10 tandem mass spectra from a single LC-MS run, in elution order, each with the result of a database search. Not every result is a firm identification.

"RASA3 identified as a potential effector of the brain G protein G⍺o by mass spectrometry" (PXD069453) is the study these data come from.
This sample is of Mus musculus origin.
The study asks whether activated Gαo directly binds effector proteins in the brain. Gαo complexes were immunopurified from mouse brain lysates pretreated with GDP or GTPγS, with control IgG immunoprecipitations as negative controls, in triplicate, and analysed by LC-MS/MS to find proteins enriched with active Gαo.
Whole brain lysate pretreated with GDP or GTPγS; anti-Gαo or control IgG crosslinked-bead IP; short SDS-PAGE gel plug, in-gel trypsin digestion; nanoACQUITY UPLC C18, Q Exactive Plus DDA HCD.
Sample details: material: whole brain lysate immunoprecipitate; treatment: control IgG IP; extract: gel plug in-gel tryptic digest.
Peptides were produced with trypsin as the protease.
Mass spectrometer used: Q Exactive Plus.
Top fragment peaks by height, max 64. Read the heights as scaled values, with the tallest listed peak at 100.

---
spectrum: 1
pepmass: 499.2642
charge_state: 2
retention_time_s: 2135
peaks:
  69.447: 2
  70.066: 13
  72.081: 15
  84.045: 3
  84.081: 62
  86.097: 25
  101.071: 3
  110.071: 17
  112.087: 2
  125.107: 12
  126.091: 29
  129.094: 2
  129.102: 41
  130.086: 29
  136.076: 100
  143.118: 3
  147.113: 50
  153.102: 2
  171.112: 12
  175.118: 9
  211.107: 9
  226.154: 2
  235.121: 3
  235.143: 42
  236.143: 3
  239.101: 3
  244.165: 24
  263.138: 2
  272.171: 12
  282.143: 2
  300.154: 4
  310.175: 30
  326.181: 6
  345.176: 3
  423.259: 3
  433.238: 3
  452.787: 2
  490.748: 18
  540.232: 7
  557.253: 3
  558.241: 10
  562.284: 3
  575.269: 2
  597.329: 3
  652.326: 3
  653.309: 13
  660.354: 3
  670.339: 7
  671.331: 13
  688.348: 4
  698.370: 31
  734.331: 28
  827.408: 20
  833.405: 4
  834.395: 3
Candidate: (ac)-KETSSLYK
Chance of being right: 90%
Mass error: +1.1 ppm | Explained intensity: 61% | Bond coverage: 6 of 7 | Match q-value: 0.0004 | Taxon: Mus musculus
Interpreted peaks: 84.045 E-18 immonium, 84.081 K-17 immonium, 86.097 L/I immonium, 129.102 y1-18, 130.086 y1-17, 136.076 Y immonium, 143.118 a1, 147.113 y1, 171.112 b1, 282.143 b2-18, 300.154 b2, 310.175 y2, 423.259 y3, 490.748 prec-17^2, 557.253 b5-18, 558.241 b5-17, 575.269 b5, 597.329 y5, 660.354 a6, 670.339 b6-18, 688.348 b6, 698.370 y6, 827.408 y7, 833.405 b7-18

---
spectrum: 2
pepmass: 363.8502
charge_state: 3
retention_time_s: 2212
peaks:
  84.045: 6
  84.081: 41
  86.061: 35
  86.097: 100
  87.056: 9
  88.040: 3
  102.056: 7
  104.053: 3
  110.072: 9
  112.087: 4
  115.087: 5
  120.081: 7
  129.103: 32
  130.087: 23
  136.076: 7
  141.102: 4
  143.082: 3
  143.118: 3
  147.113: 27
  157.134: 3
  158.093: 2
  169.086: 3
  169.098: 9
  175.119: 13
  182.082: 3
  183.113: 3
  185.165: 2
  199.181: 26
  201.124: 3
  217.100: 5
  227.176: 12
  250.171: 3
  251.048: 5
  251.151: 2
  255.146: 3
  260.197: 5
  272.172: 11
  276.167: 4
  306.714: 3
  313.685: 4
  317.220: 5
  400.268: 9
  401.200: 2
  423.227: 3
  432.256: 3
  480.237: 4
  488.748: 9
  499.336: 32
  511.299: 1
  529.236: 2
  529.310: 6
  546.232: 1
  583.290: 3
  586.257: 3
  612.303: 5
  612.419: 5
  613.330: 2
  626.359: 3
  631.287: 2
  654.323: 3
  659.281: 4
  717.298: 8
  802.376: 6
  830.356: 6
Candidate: (ac)-AMREENGLK
Chance of being right: 85%
Mass error: +0.3 ppm | Explained intensity: 58% | Bond coverage: 7 of 8 | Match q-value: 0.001
Interpreted peaks: 84.045 E-18 immonium, 84.081 K-17 immonium, 86.061 a1, 86.097 L/I immonium, 87.056 N immonium, 102.056 E immonium, 104.053 M immonium, 112.087 R-17 immonium, 129.103 y1-18, 130.087 y1-17, 147.113 y1, 217.100 a2, 260.197 y2, 317.220 y3, 401.200 b3, 423.227 y7^2, 480.237 y8-17^2, 488.748 y8^2, 529.236 internal REEN, 546.232 internal MREE, 631.287 a5, 659.281 b5, 830.356 b7

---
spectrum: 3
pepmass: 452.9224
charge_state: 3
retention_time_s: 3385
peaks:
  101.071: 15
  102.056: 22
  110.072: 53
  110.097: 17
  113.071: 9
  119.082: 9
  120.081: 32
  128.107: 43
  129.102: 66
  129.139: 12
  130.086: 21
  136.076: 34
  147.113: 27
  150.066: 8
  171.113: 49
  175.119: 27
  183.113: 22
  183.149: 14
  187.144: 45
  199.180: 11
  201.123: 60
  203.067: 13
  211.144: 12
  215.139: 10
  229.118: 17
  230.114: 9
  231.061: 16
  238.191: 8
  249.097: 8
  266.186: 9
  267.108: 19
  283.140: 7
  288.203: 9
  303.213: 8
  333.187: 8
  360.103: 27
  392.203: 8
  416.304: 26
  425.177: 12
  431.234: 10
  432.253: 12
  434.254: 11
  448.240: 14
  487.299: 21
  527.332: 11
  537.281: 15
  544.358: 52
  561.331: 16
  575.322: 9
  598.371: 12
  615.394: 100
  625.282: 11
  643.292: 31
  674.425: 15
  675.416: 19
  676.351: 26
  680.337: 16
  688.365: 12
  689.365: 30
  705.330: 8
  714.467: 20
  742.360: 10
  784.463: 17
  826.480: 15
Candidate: (ac)-LKDDEVAQLRK
Chance of being right: 90%
Mass error: +3.3 ppm | Explained intensity: 41% | Bond coverage: 7 of 10 | Taxon: Mus musculus
Interpreted peaks: 101.071 Q immonium, 102.056 E immonium, 128.107 a1, 129.102 y1-18, 130.086 y1-17, 147.113 y1, 266.186 b2-18, 303.213 y2, 360.103 internal DDE, 416.304 y3, 527.332 y4-17, 537.281 y9^2, 544.358 y4, 598.371 y5-17, 615.394 y5, 625.282 b5-18, 643.292 b5, 714.467 y6, 742.360 b6, 826.480 y7-17

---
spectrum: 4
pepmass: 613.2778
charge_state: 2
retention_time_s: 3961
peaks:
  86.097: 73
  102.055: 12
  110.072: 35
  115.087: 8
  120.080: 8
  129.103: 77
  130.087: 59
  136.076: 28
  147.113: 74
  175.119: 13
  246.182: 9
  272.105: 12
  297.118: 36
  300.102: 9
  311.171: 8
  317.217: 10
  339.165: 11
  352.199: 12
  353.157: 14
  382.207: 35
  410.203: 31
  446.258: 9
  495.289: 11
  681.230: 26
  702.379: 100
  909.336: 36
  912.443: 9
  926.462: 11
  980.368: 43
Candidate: C(pyrocam)GVEDHVEAVK
Chance of being right: 70%
Interpreted peaks: 102.055 E immonium, 110.072 H immonium, 129.103 y1-18, 130.087 y1-17, 147.113 y1, 246.182 y2, 272.105 a3, 300.102 b3, 317.217 y3, 446.258 y4, 681.230 b6, 909.336 b8, 926.462 y8, 980.368 b9

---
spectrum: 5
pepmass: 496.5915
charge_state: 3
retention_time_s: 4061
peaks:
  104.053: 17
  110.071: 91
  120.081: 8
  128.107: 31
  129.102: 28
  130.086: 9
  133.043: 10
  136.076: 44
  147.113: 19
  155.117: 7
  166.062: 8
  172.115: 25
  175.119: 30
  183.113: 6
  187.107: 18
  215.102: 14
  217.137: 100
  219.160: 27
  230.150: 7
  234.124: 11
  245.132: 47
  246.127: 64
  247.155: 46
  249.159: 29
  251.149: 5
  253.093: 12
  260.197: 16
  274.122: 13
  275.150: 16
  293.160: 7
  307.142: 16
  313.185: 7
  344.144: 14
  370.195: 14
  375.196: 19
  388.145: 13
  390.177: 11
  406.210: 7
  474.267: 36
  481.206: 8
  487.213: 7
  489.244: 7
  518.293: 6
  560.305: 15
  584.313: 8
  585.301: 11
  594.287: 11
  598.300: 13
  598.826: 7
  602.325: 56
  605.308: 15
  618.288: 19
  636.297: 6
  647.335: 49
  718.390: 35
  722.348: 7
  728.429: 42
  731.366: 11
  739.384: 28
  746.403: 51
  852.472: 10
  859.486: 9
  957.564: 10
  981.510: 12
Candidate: (ac)-LHDVELHQVAER
Chance of being right: 80%
Interpreted peaks: 110.071 H immonium, 128.107 a1, 175.119 y1, 275.150 b2-18, 293.160 b2, 344.144 internal DVE, 370.195 y6^2, 375.196 y3, 390.177 b3-18, 474.267 y4, 481.206 internal HDVE, 489.244 b4-18, 584.313 y5-18, 585.301 y5-17, 598.300 y10^2, 602.325 y5, 618.288 b5-18, 636.297 b5, 731.366 b6-18, 739.384 y6, 852.472 y7, 981.510 y8

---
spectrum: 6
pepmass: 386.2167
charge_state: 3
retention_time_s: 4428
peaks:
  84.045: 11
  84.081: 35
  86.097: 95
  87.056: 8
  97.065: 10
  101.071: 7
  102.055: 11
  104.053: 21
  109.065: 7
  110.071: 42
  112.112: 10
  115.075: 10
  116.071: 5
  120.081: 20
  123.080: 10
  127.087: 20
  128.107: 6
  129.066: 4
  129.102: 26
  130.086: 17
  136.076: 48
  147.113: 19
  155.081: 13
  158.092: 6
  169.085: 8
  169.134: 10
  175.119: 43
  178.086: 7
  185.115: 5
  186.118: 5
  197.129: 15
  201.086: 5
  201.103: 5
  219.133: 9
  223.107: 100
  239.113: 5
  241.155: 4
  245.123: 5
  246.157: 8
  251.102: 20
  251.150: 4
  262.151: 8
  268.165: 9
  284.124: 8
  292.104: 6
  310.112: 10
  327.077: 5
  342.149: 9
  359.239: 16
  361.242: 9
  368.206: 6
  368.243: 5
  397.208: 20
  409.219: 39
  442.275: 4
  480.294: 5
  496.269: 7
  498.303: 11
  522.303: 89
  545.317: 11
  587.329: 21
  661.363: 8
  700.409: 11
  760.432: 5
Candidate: (+26)-LGAEVYHTLK
Chance of being right: 70%
Interpreted peaks: 84.045 E-18 immonium, 84.081 K-17 immonium, 86.097 L/I immonium, 102.055 E immonium, 110.071 H immonium, 112.112 a1, 129.102 y1-18, 130.086 y1-17, 136.076 Y immonium, 147.113 y1, 169.134 a2, 197.129 b2, 268.165 b3, 361.242 y3, 397.208 b4, 480.294 y4-18, 496.269 b5, 498.303 y4, 661.363 y5, 760.432 y6

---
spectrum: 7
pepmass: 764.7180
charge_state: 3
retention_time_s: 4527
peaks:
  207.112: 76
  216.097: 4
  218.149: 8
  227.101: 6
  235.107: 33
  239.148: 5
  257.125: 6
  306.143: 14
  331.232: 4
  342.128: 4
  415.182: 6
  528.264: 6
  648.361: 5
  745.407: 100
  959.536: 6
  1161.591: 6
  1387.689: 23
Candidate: SFASQQQKPEDSTIPSTELAK
Chance of being right: 90%
Mass error: +1.8 ppm | Explained intensity: 97% | Bond coverage: 8 of 20 | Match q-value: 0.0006 | Taxon: Mus musculus
Interpreted peaks: 207.112 a2, 216.097 internal SQ, 218.149 y2, 227.101 internal PE, 235.107 b2, 257.125 internal QQ, 306.143 b3, 331.232 y3, 342.128 internal PED, 415.182 internal PSTE, 528.264 internal PSTEL, 745.407 y7, 959.536 y9, 1161.591 y11, 1387.689 y13

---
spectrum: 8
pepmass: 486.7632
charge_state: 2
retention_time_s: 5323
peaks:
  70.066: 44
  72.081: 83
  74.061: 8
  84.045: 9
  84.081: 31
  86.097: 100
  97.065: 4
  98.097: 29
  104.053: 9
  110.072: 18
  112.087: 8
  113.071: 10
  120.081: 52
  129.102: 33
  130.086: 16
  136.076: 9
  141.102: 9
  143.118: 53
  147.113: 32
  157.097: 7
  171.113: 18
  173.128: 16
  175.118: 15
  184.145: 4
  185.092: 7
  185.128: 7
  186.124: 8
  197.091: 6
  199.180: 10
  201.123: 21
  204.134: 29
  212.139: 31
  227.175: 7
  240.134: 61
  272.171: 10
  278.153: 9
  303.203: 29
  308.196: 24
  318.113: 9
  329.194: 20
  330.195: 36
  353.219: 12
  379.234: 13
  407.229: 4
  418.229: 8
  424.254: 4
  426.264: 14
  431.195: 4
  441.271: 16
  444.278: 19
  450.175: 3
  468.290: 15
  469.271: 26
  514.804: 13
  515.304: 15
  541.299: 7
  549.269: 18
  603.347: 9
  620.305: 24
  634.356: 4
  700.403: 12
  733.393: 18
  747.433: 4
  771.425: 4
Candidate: (+26)-VNLAMDVGK
Chance of being right: 90%
Mass error: +0.9 ppm | Explained intensity: 50% | Bond coverage: 7 of 8 | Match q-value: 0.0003 | Taxon: Mus musculus
Interpreted peaks: 72.081 V immonium, 84.081 K-17 immonium, 86.097 L/I immonium, 98.097 a1, 104.053 M immonium, 129.102 y1-18, 130.086 y1-17, 147.113 y1, 157.097 internal VG, 185.128 internal LA, 186.124 y2-18, 204.134 y2, 212.139 a2, 240.134 b2, 303.203 y3, 318.113 internal AMD, 353.219 b3, 407.229 b4-17, 418.229 y4, 424.254 b4, 431.195 internal LAMD, 549.269 y5, 620.305 y6, 733.393 y7

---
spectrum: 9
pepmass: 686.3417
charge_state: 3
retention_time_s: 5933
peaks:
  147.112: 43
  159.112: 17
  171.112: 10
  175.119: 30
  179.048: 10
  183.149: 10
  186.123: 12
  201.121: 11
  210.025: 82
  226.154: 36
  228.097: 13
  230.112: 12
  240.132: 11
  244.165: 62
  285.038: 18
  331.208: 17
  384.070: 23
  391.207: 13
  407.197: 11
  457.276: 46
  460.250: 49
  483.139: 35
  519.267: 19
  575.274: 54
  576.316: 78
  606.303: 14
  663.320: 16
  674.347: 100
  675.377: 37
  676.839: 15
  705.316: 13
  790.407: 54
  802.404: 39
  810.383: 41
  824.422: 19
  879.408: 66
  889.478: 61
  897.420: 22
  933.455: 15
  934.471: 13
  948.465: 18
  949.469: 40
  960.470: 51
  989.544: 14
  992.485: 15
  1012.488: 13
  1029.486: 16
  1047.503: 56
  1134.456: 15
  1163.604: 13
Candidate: (+26)-NLHQSGFSLSGTQVDEGVR
Chance of being right: 85%
Mass error: +2.9 ppm | Explained intensity: 45% | Bond coverage: 14 of 18 | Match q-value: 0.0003 | Taxon: Mus musculus
Interpreted peaks: 175.119 y1, 201.121 internal SL, 226.154 a2, 230.112 internal TQ, 331.208 y3, 391.207 b3, 460.250 y4, 519.267 b4, 575.274 y5, 606.303 b5, 663.320 b6, 674.347 y6, 802.404 y7, 810.383 b7, 879.408 b8-18, 897.420 b8, 960.470 y9, 992.485 b9-18, 1029.486 y10-18, 1047.503 y10

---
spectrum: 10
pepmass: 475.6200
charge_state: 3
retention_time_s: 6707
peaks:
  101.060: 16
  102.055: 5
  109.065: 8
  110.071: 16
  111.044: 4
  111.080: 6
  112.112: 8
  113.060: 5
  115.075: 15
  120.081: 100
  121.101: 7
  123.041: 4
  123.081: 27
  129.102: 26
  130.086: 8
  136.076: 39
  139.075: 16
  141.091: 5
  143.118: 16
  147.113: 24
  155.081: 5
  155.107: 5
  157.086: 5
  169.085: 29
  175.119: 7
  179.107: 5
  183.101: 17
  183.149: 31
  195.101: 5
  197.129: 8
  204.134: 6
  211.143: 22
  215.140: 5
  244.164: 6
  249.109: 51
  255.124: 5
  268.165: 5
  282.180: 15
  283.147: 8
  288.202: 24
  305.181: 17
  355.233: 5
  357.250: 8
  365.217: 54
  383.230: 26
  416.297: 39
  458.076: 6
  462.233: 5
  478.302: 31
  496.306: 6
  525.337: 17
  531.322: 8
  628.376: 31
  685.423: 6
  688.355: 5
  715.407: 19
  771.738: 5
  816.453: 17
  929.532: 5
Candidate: (+26)-IAATILTSPDLRK
Chance of being right: 90%
Mass error: -1.2 ppm | Explained intensity: 40% | Bond coverage: 10 of 12 | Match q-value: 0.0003 | Taxon: Mus musculus
Interpreted peaks: 112.112 a1, 129.102 y1-18, 130.086 y1-17, 147.113 y1, 183.149 a2, 211.143 b2, 282.180 b3, 355.233 a4, 365.217 b4-18, 383.230 b4, 416.297 y3, 478.302 b5-18, 496.306 b5, 531.322 y4, 628.376 y5, 715.407 y6, 816.453 y7, 929.532 y8